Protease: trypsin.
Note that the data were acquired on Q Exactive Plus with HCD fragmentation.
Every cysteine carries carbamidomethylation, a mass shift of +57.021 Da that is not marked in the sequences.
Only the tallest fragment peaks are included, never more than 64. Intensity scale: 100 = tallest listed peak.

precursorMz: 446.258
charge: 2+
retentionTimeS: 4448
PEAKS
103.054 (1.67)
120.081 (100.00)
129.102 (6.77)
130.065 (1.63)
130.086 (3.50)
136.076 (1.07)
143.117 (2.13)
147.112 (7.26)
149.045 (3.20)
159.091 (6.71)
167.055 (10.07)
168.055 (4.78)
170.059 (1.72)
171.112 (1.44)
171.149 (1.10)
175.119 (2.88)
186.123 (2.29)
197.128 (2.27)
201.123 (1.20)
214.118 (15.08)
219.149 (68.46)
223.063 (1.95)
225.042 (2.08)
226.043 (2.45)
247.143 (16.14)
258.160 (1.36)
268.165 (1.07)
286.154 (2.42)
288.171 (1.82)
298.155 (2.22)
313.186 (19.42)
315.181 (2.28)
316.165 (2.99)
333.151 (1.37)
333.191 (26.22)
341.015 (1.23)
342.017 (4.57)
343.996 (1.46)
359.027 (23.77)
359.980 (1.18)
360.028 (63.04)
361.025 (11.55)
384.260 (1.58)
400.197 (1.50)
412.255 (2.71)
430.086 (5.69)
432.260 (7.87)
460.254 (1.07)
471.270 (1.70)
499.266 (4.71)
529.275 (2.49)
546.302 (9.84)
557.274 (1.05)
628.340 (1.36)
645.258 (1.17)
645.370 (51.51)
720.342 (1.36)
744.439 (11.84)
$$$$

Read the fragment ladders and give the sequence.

Precursor neutral mass is 890.501 Da (m/z 446.258, charge state 2+).

Take water plus a proton (19.018) as the start and read the y series from the C-terminus:
y1 147.112: +128.094 = K
y2 333.191: +186.079 = W
y3 432.260: +99.069 = V
y4 546.302: +114.042 = N
y5 645.370: +99.068 = V
y6 744.439: +99.069 = V
The gap from the last y ion to the whole peptide (MH+) is 147.07, which corresponds to F

b ladder, starting at 1.007 for a proton, read from the N-terminus:
b2 247.143: +246.136 = a gap that fits F + V (order open)
b4 460.254: +213.111 = a gap that fits G + R, or N + V (order open)
Final b -> MH+ less water: 413.24 = an unresolved gap

It matches FVVNVWK, which is 890.501 Da by calculation.

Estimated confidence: 99%
Annotation: 147.112 -> y1+; 333.191 -> y2+; 432.260 -> y3+; 546.302 -> y4+; 645.370 -> y5+; 744.439 -> y6+; 247.143 -> b2+; 460.254 -> b4+; 129.102 -> y1-H2O+; 130.086 -> y1-NH3+; 315.181 -> y2-H2O+; 316.165 -> y2-NH3+; 529.275 -> y4-NH3+; 628.340 -> y5-NH3+; 219.149 -> a2+; 186.123 -> int(VN-CO); 214.118 -> int(VN); 258.160 -> int(VW-CO); 286.154 -> int(VW); 313.186 -> int(VVN); 400.197 -> int(NVW); 412.255 -> int(VVNV); 499.266 -> int(VNVW); 120.081 -> imm. F; 159.091 -> imm. W